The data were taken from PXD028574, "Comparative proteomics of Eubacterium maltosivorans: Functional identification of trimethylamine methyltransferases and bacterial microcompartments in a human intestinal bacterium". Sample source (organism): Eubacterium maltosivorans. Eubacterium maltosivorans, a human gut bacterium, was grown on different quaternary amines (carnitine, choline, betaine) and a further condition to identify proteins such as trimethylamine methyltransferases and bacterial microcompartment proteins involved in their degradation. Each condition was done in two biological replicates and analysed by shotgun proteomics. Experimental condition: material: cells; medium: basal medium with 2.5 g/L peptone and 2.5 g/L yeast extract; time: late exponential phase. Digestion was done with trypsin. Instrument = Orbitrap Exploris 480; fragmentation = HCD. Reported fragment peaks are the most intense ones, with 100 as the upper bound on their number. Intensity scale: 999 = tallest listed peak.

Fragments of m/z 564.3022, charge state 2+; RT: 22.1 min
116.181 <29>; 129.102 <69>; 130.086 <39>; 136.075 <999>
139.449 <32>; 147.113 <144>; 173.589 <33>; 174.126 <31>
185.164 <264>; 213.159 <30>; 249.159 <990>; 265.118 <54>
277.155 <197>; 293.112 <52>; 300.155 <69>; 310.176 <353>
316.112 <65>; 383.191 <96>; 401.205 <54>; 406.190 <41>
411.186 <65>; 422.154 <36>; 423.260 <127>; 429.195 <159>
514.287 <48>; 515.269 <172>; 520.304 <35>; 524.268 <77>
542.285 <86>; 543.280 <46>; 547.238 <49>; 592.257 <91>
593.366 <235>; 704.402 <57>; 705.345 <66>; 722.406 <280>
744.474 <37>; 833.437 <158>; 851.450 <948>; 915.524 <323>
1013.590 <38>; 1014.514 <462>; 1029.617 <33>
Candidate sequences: {"LYEEGLIYK": "almost certain, 99%"}
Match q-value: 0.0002
Protein match: Valine--tRNA ligase (valS, A0A4P9C404)
Protein's organism: Eubacterium maltosivorans
Neutral mass: 1126.590 Da
Interpreted peaks: 129.102 y1-H2O, 130.086 y1-NH3, 136.075 imm. Y, 147.113 y1, 249.159 a2, 265.118 internal YE-CO, 277.155 b2, 293.112 internal YE, 300.155 internal EGL, 310.176 y2, 316.112 internal EEG, 422.154 internal YEE, 423.260 y3, 429.195 internal EEGL, 592.257 b5, 593.366 y5, 704.402 y6-H2O, 705.345 b6, 722.406 y6, 833.437 y7-H2O, 851.450 y7, 1014.514 y8